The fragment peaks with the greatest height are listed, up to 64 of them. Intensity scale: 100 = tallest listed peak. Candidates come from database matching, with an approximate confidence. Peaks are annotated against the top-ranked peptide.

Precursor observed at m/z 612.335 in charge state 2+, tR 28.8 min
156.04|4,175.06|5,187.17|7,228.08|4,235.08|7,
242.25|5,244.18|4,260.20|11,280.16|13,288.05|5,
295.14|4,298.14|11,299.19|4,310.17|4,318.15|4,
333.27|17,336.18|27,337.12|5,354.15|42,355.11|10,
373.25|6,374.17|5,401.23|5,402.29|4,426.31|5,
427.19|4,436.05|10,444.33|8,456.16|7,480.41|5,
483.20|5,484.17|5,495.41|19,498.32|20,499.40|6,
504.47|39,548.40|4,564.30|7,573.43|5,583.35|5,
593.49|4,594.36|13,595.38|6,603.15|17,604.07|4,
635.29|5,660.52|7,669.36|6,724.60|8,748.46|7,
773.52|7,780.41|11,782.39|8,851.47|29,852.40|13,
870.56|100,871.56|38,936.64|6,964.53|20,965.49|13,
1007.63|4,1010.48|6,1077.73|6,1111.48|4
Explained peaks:
- y2, 260.20
- y3, 373.25
- y4, 444.33
- y5, 573.43
- y6, 660.52
- y7, 773.52
- y8, 870.56
- y8++, 436.05
- y9, 1007.63
- y9++, 504.47
- b3, 354.15
- b5, 564.30
- b7, 780.41
- b8, 851.47
- b9, 964.53
- b10, 1077.73
- y2-H2O, 242.25
- y9-H2O++, 495.41
- b3-H2O, 336.18
- precursor-H2O++, 603.15
- b3 isotope, 355.11
- b8 isotope, 852.40
- y8 isotope, 871.56
- b9 isotope, 965.49
Proposed sequence: SEHPLSEAIIK [0.99]
Elemental formula: C54H90N14O18
Monoisotopic mass: 1222.6558 Da
Share of listed intensity explained: 64%
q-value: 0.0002
Observed mass: 1222.655 Da

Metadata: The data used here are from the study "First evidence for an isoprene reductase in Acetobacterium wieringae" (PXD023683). Sample conditions: organism: enrichment culture (Acetobacterium wieringae and Comamonas sp.); material: cells; medium: H2/bicarbonate minimal medium; treatment: no isoprene; time: 10 days. Enzymatic digestion was performed using trypsin. Instrument and fragmentation method: Orbitrap Fusion Lumos, HCD. Fragment m/z values are accurate only to about 0.5.